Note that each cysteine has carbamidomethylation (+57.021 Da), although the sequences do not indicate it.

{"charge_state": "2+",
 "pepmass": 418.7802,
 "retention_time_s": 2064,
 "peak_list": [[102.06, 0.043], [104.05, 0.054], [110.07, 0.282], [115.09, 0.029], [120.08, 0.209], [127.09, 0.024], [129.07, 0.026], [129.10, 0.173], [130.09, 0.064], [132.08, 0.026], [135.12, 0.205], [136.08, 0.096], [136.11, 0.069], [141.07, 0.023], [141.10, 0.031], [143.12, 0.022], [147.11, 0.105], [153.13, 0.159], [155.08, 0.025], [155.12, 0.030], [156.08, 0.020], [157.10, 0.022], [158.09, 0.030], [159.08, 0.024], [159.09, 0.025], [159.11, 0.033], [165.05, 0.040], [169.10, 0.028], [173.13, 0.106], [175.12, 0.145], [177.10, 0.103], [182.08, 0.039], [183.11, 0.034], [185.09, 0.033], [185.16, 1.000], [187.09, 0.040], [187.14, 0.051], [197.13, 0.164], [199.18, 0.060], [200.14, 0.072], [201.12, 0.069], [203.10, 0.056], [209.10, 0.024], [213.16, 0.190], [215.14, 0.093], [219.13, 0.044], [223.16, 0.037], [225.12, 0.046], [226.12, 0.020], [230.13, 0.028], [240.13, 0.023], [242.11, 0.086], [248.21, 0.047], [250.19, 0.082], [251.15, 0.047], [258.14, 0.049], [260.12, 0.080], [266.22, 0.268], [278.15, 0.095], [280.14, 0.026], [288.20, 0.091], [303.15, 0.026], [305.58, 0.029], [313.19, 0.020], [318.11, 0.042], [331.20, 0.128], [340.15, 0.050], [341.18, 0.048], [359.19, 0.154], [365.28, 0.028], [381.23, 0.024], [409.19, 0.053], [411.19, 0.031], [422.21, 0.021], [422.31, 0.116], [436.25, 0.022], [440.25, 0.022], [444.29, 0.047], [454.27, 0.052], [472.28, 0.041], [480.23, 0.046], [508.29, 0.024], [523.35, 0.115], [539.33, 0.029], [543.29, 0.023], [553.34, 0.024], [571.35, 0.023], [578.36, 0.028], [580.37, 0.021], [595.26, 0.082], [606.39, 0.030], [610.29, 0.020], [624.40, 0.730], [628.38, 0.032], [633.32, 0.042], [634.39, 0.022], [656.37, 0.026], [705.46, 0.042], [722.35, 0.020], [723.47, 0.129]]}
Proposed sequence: LVTTGVLK(+6.02)
Match confidence: confident
Formula: C32[13C]6H71N9O11 | Theoretical neutral mass: 835.5474 Da | Mass error: -1.9 ppm | Backbone bonds with an ion: 7 of 7 | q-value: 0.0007 | Precursor neutral mass: 835.546 Da | Order taken from the database: none
Annotation:
* 135.12 = y1-H2O
* 136.11 = y1-NH3
* 153.13 = y1
* 185.16 = a2
* 213.16 = b2
* 240.13 = int. TGV-H2O
* 242.11 = int. TTG-H2O
* 248.21 = y2-H2O
* 258.14 = int. TGV
* 260.12 = int. TTG
* 266.22 = y2
* 359.19 = int. VTTG
* 365.28 = y3
* 422.31 = y4
* 454.27 = b5-H2O
* 472.28 = b5
* 523.35 = y5
* 553.34 = b6-H2O
* 606.39 = y6-H2O
* 624.40 = y6
* 705.46 = y7-H2O
* 723.47 = y7

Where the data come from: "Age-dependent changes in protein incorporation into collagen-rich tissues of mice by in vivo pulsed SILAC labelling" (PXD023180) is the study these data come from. Origin (species): Mus musculus. The sample: treatment: pulsed SILAC heavy lysine diet. The digestion used trypsin. Method used for fragmentation: HCD.